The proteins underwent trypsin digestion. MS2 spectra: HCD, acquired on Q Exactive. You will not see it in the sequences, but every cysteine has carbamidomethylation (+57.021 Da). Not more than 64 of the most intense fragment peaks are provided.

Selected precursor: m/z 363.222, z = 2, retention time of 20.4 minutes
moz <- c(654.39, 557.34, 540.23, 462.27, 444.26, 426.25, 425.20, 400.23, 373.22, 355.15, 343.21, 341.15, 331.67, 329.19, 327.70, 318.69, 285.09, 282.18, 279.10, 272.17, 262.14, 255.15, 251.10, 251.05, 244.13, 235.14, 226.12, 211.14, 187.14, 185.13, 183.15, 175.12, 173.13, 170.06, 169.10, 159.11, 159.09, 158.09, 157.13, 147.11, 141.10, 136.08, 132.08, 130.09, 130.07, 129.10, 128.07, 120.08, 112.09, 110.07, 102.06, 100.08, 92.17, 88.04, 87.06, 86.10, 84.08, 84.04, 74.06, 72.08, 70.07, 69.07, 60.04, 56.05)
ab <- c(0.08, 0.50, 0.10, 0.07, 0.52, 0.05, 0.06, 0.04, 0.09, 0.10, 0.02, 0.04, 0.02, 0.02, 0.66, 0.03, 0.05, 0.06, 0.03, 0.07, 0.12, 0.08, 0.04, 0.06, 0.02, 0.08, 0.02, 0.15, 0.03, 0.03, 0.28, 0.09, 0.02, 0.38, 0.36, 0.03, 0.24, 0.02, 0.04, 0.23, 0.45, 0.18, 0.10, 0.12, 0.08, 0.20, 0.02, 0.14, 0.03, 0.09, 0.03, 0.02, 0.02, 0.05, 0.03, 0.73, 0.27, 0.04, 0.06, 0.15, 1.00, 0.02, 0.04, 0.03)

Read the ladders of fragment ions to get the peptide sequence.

The neutral mass is 724.429 Da for the 2+ precursor at m/z 363.222.

The y ions, taken from the C-terminus, build up from water plus a proton (19.018):
y1 175.12: +156.10 = R
y2 272.17: +97.05 = P
y3 373.22: +101.05 = T
y4 444.26: +71.04 = A
y5 557.34: +113.08 = L/I
y6 654.39: +97.05 = P
MH+ minus the last y ion: 71.05 = A

Beginning at a proton (1.007), read the b ions from the N-terminus:
b2 169.10: +168.09 = a gap, perhaps A + P
b3 282.18: +113.08 = L/I

So the match is APLATPR, and its mass works out to 724.423 Da. Telling L from I takes more than these masses.

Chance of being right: 99%
Identified fragments: 70.07 is imm(P) | 74.06 is imm(T) | 86.10 is imm(L/I) | 112.09 is imm(R-NH3) | 141.10 is a2 | 157.13 is internal LA-CO | 158.09 is y1-NH3 | 169.10 is b2 | 175.12 is y1 | 183.15 is internal PL-CO | 185.13 is internal LA | 211.14 is internal PL | 255.15 is y2-NH3 | 272.17 is y2 | 282.18 is b3 | 318.69 is y6-H2O^2+ | 327.70 is y6^2+ | 373.22 is y3 | 426.25 is y4-H2O | 444.26 is y4 | 557.34 is y5 | 654.39 is y6